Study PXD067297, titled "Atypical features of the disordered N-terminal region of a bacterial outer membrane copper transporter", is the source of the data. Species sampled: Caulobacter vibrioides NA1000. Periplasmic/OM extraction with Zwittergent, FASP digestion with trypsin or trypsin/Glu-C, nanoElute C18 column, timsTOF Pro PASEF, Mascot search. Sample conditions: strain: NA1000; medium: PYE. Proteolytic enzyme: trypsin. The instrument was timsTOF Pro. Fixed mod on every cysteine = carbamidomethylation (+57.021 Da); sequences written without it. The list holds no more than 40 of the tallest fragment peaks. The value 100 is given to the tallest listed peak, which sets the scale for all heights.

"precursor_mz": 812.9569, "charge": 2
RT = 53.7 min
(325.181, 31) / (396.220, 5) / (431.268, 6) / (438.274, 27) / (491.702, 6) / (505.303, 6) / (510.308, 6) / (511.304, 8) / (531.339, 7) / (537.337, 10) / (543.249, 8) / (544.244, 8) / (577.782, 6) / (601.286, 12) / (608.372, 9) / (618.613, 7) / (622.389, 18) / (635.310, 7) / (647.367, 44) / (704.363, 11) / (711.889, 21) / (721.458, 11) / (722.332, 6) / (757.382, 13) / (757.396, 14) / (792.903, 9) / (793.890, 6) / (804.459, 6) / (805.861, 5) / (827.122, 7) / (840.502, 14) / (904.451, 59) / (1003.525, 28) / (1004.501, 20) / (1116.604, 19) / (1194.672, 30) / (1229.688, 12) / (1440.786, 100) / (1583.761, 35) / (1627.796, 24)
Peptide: AIPNLLVFRPADAVE
Chance of being right: 0.99
Other contenders: -
PTMs: none
Theoretical neutral mass: 1623.8984 Da
Precursor error: +0.5 ppm
Explained intensity: 49%
Cleavages seen: 7 of 14
Protein: Transketolase (CCNA_03735, A0A0H3CFS6)
Species: Caulobacter vibrioides
Specificity: one end was not made by the enzyme
Stretches of unproven order: A1-I2, P3-N4, P10-E15
Annotation:
| m/z | ion |
|---|---|
| 1440.79 | y13 |
| 904.45 | y8 |
| 1003.53 | y9 |
| 438.27 | IPNL internal |
| 711.89 | y13-H2O 2+ |
| 1116.60 | y10 |
| 622.39 | b6 |
| 757.38 | y7 |
| 601.29 | y6 |
| 1229.69 | y11 |
| 721.46 | b7 |
| 537.34 | PNLLV internal |
| 396.22 | b4 |